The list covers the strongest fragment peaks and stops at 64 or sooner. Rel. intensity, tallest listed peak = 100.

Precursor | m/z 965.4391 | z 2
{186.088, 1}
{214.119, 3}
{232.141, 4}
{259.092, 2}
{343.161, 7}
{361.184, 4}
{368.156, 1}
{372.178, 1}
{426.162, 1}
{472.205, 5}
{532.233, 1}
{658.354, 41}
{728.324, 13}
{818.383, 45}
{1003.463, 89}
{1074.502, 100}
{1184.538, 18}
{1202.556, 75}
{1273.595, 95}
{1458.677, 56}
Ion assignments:
186.088 internal GQ
214.119 b2
232.141 y2
259.092 internal EE
343.161 b3
361.184 y3
372.178 internal LEE
472.205 b4
658.354 y6
728.324 b7
818.383 y7
1003.463 y9
1074.502 y10
1202.556 y11
1273.595 y12
1458.677 y14
Rank 1: [+43.0058]-GLEEGQAQAGQC[+57.0215]PSLEGR, high
Mods: carbamylation on the N-terminus and carbamidomethylation on C12
Formula: C76H124N26O31S
Calculated monoisotopic mass: 1928.8647 Da
Mass error: -0.5 ppm
Explained intensity: 96%
Bond coverage: 11 of 17
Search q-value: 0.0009
Species: Homo sapiens
Neutral mass: 1928.864 Da
Order taken from the database: G1-L2, G5-Q6, G10-Q11, P13-L15, G17-R18

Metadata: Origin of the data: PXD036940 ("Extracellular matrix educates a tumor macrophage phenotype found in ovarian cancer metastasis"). The analysed material came from Homo sapiens. Sample details: clinical group: ovarian cancer metastasis; extract: ECM enrichment, urea solubilization, trypsin digest. The digest was prepared with trypsin. Tandem mass spectra were obtained on Q Exactive.